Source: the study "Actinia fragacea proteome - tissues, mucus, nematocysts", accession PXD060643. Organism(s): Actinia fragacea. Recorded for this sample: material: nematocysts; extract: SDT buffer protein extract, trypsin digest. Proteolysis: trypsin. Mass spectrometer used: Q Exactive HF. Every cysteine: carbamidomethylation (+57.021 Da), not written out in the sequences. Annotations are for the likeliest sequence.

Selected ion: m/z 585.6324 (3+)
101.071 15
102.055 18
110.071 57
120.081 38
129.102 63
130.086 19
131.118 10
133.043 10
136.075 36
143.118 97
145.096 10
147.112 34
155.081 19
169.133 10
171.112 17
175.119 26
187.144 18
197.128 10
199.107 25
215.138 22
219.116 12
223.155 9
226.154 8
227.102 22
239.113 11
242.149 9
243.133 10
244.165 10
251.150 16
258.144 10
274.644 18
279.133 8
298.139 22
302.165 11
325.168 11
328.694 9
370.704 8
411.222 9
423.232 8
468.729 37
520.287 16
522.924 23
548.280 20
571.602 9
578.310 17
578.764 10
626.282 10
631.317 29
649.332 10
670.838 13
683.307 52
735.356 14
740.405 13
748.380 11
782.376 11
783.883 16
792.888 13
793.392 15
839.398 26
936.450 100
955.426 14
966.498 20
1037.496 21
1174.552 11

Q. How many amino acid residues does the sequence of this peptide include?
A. It has 17 residues.

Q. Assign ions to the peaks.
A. 102.055: Imm-E, 110.071: Imm-H, 136.075: Imm-Y, 143.118: a2, 155.081: internal-PG, 171.112: b2, 175.119: y1, 199.107: internal-TP, 223.155: internal-LH-28, 227.102: internal-PE, 239.113: internal-HT, 251.150: internal-LH, 298.139: internal-PEA, 411.222: internal-LPEA, 423.232: internal-ALHT, 468.729: y9^2, 548.280: internal-PEALH, 626.282: y5, 649.332: internal-PEALHT, 670.838: y13-18^2, 683.307: y6, 735.356: y14-18^2, 782.376: y7, 783.883: y15-18^2, 792.888: y15^2, 793.392: y15^2+i, 839.398: y8, 936.450: y9, 1037.496: y10, 1174.552: y11

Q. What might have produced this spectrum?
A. GLPEALHTPGVGSNYSR
Estimated confidence: high

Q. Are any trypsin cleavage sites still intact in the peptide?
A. None.

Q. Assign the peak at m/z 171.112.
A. mz=171.112; ion=b2; description=the first 2 residues (GL), charge 1+